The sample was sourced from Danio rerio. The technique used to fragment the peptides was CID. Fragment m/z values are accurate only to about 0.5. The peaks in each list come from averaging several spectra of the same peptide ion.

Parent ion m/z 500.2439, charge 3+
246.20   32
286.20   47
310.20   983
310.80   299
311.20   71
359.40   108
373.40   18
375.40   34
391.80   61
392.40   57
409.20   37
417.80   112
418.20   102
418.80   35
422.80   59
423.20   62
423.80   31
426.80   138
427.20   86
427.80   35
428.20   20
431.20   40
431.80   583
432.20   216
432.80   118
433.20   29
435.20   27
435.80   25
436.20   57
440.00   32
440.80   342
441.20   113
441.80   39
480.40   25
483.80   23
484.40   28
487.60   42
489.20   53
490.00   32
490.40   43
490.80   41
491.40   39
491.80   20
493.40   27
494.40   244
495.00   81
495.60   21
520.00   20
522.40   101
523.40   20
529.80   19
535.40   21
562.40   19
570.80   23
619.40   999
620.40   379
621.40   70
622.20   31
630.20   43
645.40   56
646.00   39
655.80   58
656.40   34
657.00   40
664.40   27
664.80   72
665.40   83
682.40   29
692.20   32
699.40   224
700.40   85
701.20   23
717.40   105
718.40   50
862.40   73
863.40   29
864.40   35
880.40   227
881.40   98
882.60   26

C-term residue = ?
Arginine [R].

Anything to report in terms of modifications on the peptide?
Negative.

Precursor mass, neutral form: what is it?
Neutral mass = 3 × (m/z − 1.00728) = 1497.710 Da.

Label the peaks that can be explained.
- 246.20: y2 +AR
- 522.40: y4 +YL
- 619.40: y5 +P
- 310.20: y5++
- 391.80: y6++ +Y
- 286.20: b3 +GLD
- 717.40: b7
- 880.40: b8 +Y
- 440.80: b8++
- 699.40: b7-H2O
- 431.80: b8-H2O++
- 359.40: y3 or b7++
- 494.40: prec-H2O+++
- 523.40: y4 isotope
- 620.40: y5 isotope
- 700.40: b7-H2O isotope
- 718.40: b7 isotope
- 881.40: b8 isotope

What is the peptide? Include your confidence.
GLDSEQSYPYLAR (99%)

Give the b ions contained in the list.
b3, b7 and b8.